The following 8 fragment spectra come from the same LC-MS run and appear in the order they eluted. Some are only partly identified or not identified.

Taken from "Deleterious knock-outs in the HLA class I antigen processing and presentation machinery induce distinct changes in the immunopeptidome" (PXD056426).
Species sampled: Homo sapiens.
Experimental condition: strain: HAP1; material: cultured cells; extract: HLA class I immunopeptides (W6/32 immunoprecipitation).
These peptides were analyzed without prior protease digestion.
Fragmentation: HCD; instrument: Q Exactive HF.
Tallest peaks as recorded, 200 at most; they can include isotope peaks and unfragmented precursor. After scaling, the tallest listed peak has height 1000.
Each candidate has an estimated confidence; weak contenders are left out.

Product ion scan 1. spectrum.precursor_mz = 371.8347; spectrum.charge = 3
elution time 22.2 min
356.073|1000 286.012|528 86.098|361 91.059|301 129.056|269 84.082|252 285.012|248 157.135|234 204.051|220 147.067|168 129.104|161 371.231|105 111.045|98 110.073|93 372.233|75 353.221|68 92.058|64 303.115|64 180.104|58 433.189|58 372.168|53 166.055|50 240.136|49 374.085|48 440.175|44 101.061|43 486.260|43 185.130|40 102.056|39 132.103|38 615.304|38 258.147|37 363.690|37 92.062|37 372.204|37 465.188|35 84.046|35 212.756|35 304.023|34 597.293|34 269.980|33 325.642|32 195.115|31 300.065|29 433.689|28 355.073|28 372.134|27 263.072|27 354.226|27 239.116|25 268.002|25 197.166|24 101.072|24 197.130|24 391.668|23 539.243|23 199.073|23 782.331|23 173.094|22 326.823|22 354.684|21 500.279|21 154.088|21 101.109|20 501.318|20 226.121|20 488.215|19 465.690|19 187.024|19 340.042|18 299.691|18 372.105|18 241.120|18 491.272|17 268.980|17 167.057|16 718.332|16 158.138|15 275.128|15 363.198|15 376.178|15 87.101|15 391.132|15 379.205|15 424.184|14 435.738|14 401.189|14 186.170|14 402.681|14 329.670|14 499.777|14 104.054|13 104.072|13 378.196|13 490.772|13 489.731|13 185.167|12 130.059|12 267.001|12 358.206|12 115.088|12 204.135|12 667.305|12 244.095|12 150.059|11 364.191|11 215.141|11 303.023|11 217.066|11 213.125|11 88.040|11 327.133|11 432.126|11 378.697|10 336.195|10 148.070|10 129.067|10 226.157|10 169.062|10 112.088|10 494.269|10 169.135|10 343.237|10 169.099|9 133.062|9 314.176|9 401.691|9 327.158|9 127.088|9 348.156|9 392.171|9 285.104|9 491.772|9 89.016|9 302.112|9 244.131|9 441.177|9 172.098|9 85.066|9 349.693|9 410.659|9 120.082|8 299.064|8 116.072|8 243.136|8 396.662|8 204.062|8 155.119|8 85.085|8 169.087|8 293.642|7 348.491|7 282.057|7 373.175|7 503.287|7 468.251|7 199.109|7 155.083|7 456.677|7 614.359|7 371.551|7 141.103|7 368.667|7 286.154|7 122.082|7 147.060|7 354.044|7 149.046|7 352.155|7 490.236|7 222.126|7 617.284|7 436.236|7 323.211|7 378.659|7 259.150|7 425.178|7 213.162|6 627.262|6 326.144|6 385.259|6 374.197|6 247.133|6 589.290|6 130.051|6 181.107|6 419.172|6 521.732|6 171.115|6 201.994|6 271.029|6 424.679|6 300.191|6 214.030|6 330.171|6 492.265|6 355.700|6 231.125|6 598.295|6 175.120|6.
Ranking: none found

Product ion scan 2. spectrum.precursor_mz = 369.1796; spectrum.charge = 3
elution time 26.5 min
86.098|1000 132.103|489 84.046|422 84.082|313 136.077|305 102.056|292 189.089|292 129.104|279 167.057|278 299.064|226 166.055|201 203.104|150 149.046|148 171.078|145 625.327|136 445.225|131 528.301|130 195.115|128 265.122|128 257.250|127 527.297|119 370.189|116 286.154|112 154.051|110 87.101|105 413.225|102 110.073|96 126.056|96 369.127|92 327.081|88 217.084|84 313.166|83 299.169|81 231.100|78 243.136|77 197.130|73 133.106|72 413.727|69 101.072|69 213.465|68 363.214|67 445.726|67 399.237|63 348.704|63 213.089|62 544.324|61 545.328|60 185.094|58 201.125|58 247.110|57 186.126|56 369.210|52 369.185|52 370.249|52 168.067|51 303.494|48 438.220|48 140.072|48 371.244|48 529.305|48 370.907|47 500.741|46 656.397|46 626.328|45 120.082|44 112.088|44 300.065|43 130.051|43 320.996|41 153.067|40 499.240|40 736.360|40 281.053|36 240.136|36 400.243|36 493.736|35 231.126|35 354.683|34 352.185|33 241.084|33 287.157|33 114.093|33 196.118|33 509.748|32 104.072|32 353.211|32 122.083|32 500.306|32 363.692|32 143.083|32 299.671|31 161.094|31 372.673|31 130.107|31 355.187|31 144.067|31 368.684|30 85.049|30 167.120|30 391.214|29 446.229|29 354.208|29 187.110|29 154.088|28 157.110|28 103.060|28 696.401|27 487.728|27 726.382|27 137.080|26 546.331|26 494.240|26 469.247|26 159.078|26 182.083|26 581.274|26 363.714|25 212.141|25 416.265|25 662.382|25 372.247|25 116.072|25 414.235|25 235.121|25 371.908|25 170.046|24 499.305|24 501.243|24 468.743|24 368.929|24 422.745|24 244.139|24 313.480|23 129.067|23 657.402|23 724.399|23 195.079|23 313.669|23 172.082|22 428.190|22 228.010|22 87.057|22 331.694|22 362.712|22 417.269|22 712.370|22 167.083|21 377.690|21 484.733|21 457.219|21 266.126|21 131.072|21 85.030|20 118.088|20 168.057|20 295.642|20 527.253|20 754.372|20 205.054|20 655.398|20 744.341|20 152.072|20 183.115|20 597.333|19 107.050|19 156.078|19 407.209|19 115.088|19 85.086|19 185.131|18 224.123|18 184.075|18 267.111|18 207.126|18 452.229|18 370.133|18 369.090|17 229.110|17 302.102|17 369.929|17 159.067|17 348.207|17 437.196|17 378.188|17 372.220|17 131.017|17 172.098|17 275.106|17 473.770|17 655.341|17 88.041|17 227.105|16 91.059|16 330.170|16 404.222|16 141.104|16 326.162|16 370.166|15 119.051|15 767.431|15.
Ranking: {"SEYTRSYVT": "80%"}
Assigned peaks: 625.327 [y5] | 313.166 [y5(2+)] | 726.382 [y6] | 363.692 [y6(2+)] | 445.225 [y7(2+)] | 509.748 [y8(2+)] | 217.084 [b2] | 493.736 [b8(2+)] | 102.056 [y1-H2O] | 201.125 [y2-H2O] | 354.683 [y6-H2O(2+)] | 500.741 [y8-H2O(2+)] | 484.733 [b8-H2O(2+)] | 189.089 [a2] | 369.185 [precursor(3+)] | 84.046 [imm(E-H2O)] | 112.088 [imm(R-NH3)] | 136.077 [imm(Y)] | 85.049 [imm(E-H2O) isotope] | 103.060 [y1-H2O isotope] | 137.080 [imm(Y) isotope] | 313.669 [y5(2+) isotope] | 355.187 [y6-H2O(2+) isotope] | 445.726 [y7(2+) isotope] | 446.229 [y7(2+) 2nd isotope] | 494.240 [b8(2+) isotope] | 501.243 [y8-H2O(2+) isotope] | 626.328 [y5 isotope]

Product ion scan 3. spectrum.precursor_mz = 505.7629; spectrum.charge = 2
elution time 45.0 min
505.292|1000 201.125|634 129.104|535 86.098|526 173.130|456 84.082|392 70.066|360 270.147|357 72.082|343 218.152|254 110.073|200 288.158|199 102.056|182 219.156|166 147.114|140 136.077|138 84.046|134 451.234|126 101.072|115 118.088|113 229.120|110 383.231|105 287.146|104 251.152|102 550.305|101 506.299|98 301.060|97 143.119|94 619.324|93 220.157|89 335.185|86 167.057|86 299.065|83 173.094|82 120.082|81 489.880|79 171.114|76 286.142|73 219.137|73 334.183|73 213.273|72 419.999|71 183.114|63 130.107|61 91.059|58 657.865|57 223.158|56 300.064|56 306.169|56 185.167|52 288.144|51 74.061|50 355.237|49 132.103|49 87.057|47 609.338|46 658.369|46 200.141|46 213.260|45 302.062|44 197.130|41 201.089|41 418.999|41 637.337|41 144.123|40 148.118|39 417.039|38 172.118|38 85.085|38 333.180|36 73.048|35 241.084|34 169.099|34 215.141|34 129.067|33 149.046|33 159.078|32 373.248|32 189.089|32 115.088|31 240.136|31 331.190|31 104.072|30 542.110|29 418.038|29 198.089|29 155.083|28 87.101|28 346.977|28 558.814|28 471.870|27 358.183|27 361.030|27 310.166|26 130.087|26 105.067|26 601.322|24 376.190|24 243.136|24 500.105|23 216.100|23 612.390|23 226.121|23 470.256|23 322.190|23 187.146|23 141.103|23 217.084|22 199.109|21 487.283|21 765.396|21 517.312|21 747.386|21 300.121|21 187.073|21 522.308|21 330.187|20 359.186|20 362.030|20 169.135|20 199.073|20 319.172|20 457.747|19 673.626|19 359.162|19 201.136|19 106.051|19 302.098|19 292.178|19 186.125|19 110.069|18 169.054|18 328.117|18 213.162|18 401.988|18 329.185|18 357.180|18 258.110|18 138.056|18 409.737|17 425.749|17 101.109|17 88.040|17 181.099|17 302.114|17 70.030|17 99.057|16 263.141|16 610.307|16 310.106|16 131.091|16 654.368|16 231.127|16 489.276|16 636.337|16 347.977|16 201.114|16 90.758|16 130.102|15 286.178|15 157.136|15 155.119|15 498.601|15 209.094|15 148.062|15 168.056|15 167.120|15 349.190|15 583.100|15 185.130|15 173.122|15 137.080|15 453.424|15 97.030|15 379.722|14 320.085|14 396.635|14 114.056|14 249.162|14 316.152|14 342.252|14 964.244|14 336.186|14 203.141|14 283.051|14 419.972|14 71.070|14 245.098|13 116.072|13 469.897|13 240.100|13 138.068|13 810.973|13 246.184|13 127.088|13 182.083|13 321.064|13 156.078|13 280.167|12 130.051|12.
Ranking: none found

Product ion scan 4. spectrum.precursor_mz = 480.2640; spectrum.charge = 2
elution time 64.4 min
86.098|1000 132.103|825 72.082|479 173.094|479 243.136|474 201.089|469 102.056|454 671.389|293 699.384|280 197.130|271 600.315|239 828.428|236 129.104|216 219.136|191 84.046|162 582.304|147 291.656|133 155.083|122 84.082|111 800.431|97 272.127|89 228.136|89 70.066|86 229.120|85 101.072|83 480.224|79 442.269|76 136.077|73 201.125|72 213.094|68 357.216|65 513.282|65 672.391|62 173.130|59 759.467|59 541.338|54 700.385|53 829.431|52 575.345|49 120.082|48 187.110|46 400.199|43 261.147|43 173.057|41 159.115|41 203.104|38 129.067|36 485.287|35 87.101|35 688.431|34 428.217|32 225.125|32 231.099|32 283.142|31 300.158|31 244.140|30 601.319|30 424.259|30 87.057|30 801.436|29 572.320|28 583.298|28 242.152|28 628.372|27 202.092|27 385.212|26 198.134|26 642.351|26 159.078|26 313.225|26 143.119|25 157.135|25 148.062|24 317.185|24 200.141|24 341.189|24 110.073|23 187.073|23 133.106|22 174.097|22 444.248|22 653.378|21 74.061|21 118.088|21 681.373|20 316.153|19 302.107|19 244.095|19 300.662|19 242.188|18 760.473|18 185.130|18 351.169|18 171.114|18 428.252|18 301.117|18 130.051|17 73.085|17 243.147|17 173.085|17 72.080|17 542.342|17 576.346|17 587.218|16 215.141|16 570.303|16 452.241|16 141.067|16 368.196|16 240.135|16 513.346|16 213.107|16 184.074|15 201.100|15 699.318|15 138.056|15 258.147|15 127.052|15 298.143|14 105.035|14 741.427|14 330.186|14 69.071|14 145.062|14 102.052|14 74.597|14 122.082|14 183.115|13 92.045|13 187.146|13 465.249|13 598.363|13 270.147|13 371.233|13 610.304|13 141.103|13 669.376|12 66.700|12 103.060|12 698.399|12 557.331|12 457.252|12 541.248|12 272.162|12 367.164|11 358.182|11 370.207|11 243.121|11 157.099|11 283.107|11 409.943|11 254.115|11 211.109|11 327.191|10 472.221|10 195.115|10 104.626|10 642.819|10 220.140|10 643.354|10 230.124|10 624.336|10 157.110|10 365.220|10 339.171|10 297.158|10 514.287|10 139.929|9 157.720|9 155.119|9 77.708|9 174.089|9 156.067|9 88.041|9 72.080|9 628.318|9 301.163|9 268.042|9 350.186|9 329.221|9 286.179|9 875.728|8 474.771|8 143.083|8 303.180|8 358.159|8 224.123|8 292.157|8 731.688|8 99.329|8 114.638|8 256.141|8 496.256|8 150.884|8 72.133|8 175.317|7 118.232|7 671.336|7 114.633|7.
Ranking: unknown

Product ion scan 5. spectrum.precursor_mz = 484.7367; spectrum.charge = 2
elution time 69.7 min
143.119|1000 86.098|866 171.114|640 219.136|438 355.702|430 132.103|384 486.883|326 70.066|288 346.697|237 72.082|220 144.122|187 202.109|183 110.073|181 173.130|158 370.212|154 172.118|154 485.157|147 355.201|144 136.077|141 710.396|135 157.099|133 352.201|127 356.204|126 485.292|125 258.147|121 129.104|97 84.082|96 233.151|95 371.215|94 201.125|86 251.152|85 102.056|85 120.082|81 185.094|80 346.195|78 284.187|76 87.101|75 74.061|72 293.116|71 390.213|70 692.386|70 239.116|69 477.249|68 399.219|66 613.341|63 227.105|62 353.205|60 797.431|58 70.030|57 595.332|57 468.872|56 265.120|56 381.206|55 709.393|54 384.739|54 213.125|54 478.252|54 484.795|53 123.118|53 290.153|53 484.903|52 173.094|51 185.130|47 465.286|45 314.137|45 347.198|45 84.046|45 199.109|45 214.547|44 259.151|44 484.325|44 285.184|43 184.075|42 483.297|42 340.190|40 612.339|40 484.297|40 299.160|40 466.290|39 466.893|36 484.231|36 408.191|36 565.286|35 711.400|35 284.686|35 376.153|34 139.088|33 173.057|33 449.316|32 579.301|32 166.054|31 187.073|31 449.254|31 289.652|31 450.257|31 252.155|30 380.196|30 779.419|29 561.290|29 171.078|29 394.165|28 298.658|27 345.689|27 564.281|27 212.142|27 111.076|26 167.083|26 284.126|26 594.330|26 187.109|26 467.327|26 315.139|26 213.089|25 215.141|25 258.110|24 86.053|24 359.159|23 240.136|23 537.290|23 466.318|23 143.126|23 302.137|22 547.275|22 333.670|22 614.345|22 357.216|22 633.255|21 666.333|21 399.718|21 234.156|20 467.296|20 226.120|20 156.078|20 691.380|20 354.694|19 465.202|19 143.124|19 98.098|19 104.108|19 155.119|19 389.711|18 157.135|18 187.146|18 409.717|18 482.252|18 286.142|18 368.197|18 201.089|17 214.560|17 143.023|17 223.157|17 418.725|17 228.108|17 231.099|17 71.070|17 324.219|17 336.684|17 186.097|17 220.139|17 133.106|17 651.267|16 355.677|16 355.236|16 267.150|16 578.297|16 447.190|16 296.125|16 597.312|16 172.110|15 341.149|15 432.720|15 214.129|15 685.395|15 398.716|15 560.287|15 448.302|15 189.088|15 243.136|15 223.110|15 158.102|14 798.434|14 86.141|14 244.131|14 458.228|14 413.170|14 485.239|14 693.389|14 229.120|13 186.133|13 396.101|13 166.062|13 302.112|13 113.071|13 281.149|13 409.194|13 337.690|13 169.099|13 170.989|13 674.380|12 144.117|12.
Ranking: unassigned

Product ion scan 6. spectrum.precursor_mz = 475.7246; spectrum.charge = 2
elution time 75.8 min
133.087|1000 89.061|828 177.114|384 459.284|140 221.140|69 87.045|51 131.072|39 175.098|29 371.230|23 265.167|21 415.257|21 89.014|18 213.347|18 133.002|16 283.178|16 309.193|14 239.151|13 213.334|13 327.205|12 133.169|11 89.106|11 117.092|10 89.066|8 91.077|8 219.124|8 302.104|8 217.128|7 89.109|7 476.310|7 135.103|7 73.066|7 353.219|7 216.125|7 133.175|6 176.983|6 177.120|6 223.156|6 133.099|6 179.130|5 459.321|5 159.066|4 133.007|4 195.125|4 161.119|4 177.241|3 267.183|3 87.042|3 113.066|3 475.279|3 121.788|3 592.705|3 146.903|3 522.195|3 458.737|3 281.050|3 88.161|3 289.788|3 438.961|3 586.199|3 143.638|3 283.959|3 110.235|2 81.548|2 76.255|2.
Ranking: unassigned

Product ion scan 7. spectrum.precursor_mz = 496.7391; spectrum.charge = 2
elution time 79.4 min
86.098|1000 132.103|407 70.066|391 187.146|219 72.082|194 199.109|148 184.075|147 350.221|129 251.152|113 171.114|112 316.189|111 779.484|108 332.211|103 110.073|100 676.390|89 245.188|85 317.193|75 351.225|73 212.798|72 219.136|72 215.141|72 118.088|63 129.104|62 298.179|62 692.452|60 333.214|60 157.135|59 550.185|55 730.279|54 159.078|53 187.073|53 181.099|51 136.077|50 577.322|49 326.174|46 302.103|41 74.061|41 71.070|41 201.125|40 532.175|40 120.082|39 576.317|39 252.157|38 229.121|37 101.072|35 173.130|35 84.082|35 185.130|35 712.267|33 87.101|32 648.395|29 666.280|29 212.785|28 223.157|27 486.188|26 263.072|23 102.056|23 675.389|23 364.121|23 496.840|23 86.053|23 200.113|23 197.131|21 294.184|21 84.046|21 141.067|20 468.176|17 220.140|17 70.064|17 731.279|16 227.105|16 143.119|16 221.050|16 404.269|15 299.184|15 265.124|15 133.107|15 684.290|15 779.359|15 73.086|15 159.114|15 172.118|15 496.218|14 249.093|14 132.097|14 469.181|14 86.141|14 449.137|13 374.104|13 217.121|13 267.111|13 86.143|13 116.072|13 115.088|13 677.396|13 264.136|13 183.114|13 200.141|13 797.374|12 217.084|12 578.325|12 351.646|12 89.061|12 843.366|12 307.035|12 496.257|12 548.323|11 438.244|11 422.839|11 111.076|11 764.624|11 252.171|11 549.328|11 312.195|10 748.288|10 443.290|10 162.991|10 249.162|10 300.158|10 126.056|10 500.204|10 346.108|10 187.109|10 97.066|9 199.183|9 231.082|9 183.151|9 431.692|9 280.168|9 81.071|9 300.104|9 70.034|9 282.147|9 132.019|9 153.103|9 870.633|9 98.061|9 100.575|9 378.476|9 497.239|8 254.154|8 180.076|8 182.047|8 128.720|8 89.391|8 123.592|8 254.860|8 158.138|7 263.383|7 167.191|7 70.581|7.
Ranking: {"GEDM[Oxidation]TPTLL": "90%"}
Error: +10.5 ppm
Explained intensity: 33%
Source protein: Negative elongation factor E (NELFE, P18615)
Assigned peaks: 132.103 [y1] | 245.188 [y2] | 443.290 [y4] | 187.073 [b2] | 302.103 [b3] | 449.137 [b4] | 550.185 [b5] | 748.288 [b7] | 486.188 [b5-CH4SO] | 532.175 [b5-H2O] | 684.290 [b7-CH4SO] | 730.279 [b7-H2O] | 797.374 [b8-CH4SO] | 843.366 [b8-H2O] | 159.078 [a2] | 282.147 [int(TPT-H2O)] | 294.184 [int(PTL-H2O)] | 300.158 [int(TPT)] | 312.195 [int(PTL)] | 346.108 [int(DM[Oxidation]T-H2O)] | 364.121 [int(DM[Oxidation]T)] | 70.064 [imm(P)] | 74.061 [imm(T)] | 84.046 [imm(E-H2O)] | 86.098 [imm(L/I)] | 102.056 [imm(E)] | 87.101 [imm(L/I) isotope] | 133.107 [y1 isotope] | 731.279 [b7-H2O isotope]

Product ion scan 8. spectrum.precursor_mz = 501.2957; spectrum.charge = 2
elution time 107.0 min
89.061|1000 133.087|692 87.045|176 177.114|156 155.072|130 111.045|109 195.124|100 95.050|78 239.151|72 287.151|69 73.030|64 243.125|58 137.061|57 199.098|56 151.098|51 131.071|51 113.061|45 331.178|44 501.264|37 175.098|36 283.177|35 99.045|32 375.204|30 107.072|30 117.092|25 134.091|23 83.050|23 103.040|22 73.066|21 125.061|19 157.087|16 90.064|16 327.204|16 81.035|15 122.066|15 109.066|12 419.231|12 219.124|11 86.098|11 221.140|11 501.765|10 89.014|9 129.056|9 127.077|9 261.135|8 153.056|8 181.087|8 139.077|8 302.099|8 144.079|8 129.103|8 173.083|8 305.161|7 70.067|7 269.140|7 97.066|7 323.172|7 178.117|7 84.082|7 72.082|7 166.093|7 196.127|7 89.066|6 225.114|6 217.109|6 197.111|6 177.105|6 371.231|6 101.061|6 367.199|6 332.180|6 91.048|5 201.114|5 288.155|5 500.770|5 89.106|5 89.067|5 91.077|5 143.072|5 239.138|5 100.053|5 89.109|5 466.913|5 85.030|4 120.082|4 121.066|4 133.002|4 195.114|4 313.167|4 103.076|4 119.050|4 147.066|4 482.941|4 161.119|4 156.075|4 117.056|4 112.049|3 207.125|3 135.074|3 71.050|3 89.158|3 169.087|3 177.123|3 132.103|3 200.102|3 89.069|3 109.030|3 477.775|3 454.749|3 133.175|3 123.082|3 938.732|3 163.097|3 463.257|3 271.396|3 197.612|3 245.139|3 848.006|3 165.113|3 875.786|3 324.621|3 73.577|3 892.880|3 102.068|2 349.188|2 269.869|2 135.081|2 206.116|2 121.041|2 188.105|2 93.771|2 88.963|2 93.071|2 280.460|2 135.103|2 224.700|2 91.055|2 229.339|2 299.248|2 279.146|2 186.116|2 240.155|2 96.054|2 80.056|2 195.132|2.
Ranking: no reliable match